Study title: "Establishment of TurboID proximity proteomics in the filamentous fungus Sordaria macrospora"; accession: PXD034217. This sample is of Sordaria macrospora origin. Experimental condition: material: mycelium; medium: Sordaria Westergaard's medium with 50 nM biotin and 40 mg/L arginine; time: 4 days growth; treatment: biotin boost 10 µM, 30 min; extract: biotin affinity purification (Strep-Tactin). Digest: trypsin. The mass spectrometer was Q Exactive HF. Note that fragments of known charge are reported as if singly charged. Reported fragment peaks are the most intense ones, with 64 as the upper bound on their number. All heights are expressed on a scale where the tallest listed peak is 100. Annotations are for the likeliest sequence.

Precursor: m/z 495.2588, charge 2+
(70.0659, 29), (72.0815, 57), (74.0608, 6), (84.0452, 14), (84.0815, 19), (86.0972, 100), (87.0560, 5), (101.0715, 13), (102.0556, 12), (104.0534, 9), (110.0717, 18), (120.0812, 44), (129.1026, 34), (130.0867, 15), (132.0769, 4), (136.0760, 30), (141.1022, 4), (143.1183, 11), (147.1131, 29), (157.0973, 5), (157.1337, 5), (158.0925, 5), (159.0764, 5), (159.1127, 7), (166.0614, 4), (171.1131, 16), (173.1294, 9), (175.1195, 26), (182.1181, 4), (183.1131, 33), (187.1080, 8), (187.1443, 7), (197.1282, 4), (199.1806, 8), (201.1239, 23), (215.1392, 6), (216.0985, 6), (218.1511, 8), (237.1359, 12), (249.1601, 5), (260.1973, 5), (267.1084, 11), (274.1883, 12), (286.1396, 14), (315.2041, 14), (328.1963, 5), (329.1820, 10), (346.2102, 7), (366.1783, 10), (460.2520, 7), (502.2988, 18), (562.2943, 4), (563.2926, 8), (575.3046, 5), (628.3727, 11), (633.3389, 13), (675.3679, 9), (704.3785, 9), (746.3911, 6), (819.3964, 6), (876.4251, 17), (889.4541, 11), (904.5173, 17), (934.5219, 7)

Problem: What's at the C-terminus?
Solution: Lysine, written K.

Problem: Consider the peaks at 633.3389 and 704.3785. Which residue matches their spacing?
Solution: Observed 71.0396, residue mass 71.0371, matched to alanine (A).

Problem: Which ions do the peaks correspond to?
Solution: imm. V = 72.0815, imm. Q-NH3 = 84.0452, imm. K-NH3 = 84.0815, imm. L/I = 86.0972, imm. Q = 101.0715, imm. M = 104.0534, y1-H2O = 129.1026, y1-NH3 = 130.0867, a2 = 143.1183, y1 = 147.1131, int GV = 157.0973, b2 = 171.1131, y2-NH3 = 201.1239, y2 = 218.1511, b3 = 286.1396, y3-H2O = 328.1963, y3-NH3 = 329.1820, y3 = 346.2102, y5 = 502.2988, y6 = 633.3389, y7 = 704.3785, y8 = 819.3964, y9 = 876.4251

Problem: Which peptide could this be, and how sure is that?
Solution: LGDAMGVQAK
Confidence: 0.99